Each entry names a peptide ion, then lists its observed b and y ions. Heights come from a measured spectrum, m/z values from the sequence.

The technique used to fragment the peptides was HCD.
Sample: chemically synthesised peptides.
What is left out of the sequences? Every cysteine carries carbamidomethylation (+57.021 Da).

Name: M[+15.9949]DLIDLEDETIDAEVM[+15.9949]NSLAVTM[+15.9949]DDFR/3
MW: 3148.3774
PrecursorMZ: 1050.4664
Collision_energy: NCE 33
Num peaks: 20
175.119 33 y1
263.070 49 b2
322.187 75 y2
376.154 100 b3
437.214 23 y3
489.238 21 b4
552.241 17 y4
604.265 26 b5
699.277 14 y5
717.349 13 b6
800.324 48 y6
846.391 18 b7
899.393 29 y7
970.430 51 y8
1083.514 20 y9
1170.546 13 y10
1191.509 15 b10
1284.589 18 y11
1304.593 21 b11
1431.624 10 y12

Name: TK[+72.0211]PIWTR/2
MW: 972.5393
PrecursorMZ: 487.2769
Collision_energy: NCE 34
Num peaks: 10
175.119 5 y1
276.167 2 y2
302.171 10 b2
336.695 5 y5++
399.224 1 b3
436.753 1 y6++
462.246 9 y3
575.330 5 y4
672.383 100 y5
872.499 1 y6

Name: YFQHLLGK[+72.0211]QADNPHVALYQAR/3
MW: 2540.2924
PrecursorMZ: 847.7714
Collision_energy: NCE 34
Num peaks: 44
175.119 21 y1
246.156 8 y2
311.139 9 b2
374.215 18 y3
439.198 12 b3
479.267 16 y8++
527.793 22 y9++
530.285 3 b8++
537.278 20 y4
576.257 24 b4
584.815 2 y10++
594.314 2 b9++
642.328 5 y11++
650.362 21 y5
677.847 4 y12++
689.341 34 b5
721.399 100 y6
741.876 4 y13++
744.367 2 b12++
802.425 21 b6
820.468 72 y7
841.934 3 y14++
859.446 6 b7
861.423 5 b14++
870.445 25 y15++
926.987 24 y16++
946.476 4 b16++
957.526 28 y8
983.529 14 y17++
1052.058 14 y18++
1054.579 63 y9
1059.562 14 b8
1148.579 3 b19++
1168.622 20 y10
1187.621 6 b9
1189.622 3 y20++
1258.658 4 b10
1283.649 14 y11
1354.686 14 y12
1373.685 7 b11
1482.745 6 y13
1487.728 8 b12
1739.882 4 y15
1852.966 3 y16

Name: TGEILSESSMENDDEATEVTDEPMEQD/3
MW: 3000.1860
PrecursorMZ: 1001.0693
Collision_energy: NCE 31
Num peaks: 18
134.045 5 y1
159.076 13 b2
262.103 39 y2
288.119 27 b3
391.146 12 y3
401.203 18 b4
514.287 15 b5
522.186 13 y4
601.319 10 b6
619.239 100 y5
730.362 22 b7
748.282 5 y6
817.394 14 b8
964.356 14 y8
1035.466 4 b10
1164.509 1 b11
1293.515 2 y11
1637.648 4 b15

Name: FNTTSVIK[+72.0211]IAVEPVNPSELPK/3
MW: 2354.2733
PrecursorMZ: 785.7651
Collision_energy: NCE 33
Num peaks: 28
147.113 12 y1
244.166 20 y2
262.119 18 b2
335.692 3 y6++
357.250 9 y3
363.166 6 b3
392.714 2 y7++
464.214 3 b4
482.261 22 b8++
486.292 2 y4
490.774 19 y9++
538.803 5 b9++
555.295 5 y10++
573.324 2 y5
574.322 3 b10++
650.314 8 b6
670.377 38 y6
763.398 11 b7
784.420 29 y7
883.488 10 y8
963.515 23 b8
980.541 100 y9
1076.599 5 b9
1109.584 52 y10
1147.636 4 b10
1208.652 24 y11
1279.689 18 y12
1392.773 5 y13

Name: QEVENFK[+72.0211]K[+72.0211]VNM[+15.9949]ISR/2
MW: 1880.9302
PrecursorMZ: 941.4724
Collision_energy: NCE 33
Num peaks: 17
175.119 38 y1
258.108 53 b2
262.151 14 y2
357.177 27 b3
375.235 11 y3
486.219 9 b4
522.270 10 y4
568.311 7 y8++
636.313 32 y5
735.382 35 y6
877.443 100 y13++
935.498 48 y7
1135.614 35 y8
1282.682 15 y9
1396.725 21 y10
1525.768 14 y11
1624.836 8 y12

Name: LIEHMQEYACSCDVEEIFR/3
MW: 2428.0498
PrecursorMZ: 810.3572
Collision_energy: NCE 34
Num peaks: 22
175.119 45 y1
227.175 9 b2
322.187 39 y2
435.271 29 y3
441.213 12 b7++
493.277 20 b4
522.745 7 b8++
564.314 41 y4
624.317 19 b5
693.357 100 y5
752.376 30 b6
792.425 69 y6
881.419 99 b7
907.452 91 y7
1044.482 49 b8
1067.483 71 y8
1115.519 65 b9
1154.515 94 y9
1275.550 11 b10
1314.545 42 y10
1362.582 5 b11
1385.582 14 y11